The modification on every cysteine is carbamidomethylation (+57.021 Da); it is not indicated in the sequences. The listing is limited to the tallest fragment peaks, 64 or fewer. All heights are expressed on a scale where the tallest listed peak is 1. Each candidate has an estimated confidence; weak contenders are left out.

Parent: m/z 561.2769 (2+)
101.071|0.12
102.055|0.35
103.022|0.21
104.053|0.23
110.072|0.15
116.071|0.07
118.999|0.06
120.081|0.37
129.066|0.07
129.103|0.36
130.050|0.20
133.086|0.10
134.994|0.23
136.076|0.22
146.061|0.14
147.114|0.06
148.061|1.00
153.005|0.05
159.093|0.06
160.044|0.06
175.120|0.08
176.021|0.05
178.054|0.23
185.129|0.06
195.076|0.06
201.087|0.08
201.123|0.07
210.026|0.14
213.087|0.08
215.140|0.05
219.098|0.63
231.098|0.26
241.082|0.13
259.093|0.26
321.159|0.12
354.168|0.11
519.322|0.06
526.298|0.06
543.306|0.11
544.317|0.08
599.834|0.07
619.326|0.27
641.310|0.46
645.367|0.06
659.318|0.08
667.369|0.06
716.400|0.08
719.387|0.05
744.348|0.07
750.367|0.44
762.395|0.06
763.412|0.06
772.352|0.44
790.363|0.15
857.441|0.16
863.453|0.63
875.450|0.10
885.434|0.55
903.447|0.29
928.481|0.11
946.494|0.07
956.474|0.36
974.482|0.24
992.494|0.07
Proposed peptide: EELMRMLAE
P(correct): 0.99
Calculated monoisotopic mass: 1120.5257 Da; Matched intensity: 65%; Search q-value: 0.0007; Measured neutral mass: 1120.539 Da; Specificity: one end was not made by the enzyme; Order not fixed by the main ion series: none
Fragment ions: a1 (102.055); imm. M (104.053); y1-H2O (130.050); y1 (148.061); internal LA (185.129); y2-H2O (201.087); y2 (219.098); a2 (231.098); b2-H2O (241.082); b2 (259.093); b5-H2O²⁺ (321.159); b3-H2O (354.168); y5 (619.326); b5-H2O (641.310); b5 (659.318); y6 (750.367); b6-H2O (772.352); b6 (790.363); y7 (863.453); a7 (875.450); b7-H2O (885.434); b7 (903.447); a8 (946.494); b8-H2O (956.474); b8 (974.482); y8 (992.494)

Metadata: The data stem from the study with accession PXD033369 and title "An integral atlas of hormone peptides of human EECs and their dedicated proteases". Sample from Homo sapiens. Sample details: genotype: PCSK1 knockout. Digestion of the proteins employed trypsin. Instrument used: Orbitrap Exploris 480.